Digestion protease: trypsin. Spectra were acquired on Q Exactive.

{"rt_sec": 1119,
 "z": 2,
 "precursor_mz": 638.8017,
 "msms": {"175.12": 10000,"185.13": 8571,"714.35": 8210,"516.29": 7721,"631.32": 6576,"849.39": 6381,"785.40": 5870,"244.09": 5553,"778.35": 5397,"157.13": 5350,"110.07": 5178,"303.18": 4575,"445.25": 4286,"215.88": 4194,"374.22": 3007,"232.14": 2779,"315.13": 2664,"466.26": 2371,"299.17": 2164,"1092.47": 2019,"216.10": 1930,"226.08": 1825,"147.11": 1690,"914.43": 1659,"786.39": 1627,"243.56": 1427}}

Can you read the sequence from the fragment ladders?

Neutral mass 1275.589 Da (precursor m/z 638.8017, 2+).

From the C-terminus, the y series, with water plus one proton (19.018) as its origin:
y1 175.12: +156.10 = R
y2 232.14: +57.02 = G
y3 303.18: +71.04 = A
y4 374.22: +71.04 = A
y5 445.25: +71.03 = A
y6 516.29: +71.04 = A
y7 631.32: +115.03 = D
y8 778.35: +147.03 = M(+15.99)
y9 849.39: +71.04 = A
y11 1092.47: +243.08 = a gap that could be D + Q, or E + N
The last y ion falls 184.13 short of MH+, which corresponds to a gap that could be A + L/I

b ladder from the N-terminus, baseline proton = 1.007:
b2 185.13: +184.12 = a gap that could be A + L/I
b3 299.17: +114.04 = N

Given the precursor mass, the b ion at 299.17 and the y ion at 849.39 break bonds that are 129.04 apart: E

Combined: [184.12 Da]NEAM(ox)DAAAAGR. These steps give only the mass of each gap.

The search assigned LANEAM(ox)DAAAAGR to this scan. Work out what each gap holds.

- LA: calculated 184.121, observed 184.12
The peptide's calculated mass is 1275.588 Da.

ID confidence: 99%
Interpreted peaks:
175.12 → y1
232.14 → y2
303.18 → y3
374.22 → y4
445.25 → y5
516.29 → y6
631.32 → y7
778.35 → y8
849.39 → y9
1092.47 → y11
185.13 → b2
299.17 → b3
714.35 → y8-CH4SO
914.43 → y10-CH4SO
157.13 → a2
216.10 → internal NE-CO
226.08 → internal NE-H2O
244.09 → internal NE
315.13 → internal ANE